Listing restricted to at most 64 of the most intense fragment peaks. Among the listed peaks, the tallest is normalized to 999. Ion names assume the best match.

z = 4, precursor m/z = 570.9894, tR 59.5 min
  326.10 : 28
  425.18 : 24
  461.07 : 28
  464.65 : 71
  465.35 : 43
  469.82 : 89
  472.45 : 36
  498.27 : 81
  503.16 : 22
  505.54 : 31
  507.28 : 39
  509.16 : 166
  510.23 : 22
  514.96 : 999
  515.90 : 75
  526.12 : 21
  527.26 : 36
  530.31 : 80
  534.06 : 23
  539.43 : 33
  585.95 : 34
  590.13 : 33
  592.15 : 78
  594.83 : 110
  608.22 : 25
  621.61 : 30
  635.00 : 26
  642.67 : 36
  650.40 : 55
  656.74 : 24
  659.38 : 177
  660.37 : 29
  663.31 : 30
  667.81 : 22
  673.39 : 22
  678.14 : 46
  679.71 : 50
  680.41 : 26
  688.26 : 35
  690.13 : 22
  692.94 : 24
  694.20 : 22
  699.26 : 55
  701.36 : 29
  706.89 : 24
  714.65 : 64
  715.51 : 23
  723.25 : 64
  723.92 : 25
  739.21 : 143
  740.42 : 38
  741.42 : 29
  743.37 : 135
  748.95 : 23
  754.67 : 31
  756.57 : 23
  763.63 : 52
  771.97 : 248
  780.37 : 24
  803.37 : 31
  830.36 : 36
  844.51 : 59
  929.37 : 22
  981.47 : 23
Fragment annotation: y_9++ (594.83) | y_10++ +E (659.38) | y_12++ +PQ (771.97) | y_12+++ (514.96) | b_5 (592.15) | b_6 +F (739.21) | y_12-H2O+++ (509.16)
Proposed sequence: MEEMAFPQEEMPNFEEHR
Confidence: 0.90
Elemental formula: C97H141N25O33S3
Theoretical neutral mass: 2279.9286 Da
Precursor mass error: -0.0 ppm
Backbone bonds with an ion: 4 of 17
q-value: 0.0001
Source protein: Metal transporter CNNM1 (Cnnm1, Q0GA42)
Residues: 859-876
Organism: Mus musculus
Measured neutral mass: 2279.928 Da

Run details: Species listed for the study: Mus musculus and Rattus norvegicus. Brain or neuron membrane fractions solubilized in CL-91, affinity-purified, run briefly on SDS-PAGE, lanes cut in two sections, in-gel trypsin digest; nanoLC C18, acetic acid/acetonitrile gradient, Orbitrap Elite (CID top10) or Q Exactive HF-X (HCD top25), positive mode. Sample details: material: brain membrane fraction; genotype: NRX3 knockout; treatment: affinity purification with anti-NRX3; method: Orbitrap Elite, CID top10. Proteolytic enzyme: trypsin. MS/MS fragmentation: CID. Fragment m/z values are accurate only to about 0.5.